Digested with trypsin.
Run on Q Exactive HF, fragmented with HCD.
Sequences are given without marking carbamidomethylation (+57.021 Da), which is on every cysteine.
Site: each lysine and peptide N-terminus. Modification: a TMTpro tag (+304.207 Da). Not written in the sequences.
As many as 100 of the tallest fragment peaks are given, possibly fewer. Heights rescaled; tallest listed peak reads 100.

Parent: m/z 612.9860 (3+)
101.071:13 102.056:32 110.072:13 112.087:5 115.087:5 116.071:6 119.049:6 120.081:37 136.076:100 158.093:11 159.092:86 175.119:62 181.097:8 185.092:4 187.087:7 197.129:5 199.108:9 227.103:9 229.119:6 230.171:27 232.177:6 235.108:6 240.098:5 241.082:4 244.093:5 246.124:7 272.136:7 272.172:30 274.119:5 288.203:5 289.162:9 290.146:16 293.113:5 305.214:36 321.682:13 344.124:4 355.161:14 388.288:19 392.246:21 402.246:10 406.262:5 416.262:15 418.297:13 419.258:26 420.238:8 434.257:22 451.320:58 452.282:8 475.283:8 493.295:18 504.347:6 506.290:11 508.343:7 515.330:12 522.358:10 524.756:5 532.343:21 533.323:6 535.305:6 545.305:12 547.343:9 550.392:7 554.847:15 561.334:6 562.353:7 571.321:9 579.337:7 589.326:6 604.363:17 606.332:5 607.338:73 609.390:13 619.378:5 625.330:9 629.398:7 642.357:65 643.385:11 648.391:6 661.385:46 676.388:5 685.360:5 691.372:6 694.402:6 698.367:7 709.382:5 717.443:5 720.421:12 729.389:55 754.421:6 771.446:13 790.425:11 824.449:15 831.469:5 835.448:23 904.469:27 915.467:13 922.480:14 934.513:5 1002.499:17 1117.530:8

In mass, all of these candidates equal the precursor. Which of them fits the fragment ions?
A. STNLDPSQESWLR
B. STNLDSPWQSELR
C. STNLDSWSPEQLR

C = STNLDSWSPEQLR.

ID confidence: 0.99
Fragment assignments:
101.07 Imm-Q
102.06 Imm-E
112.09 Imm-R-NH3
158.09 y1-NH3
159.09 Imm-W
175.12 y1
288.20 y2
305.21 intact tag
321.68 y5²⁺
355.16 int. PEQ
392.25 b1
416.26 y3
475.28 b2-H2O
493.30 b2
545.31 y4
579.34 a3
589.33 b3-H2O
607.34 b3
625.33 y5-NH3
642.36 y5
720.42 b4
729.39 y6
835.45 b5
904.47 b6-H2O
915.47 y7
922.48 b6
1002.50 y8
1117.53 y9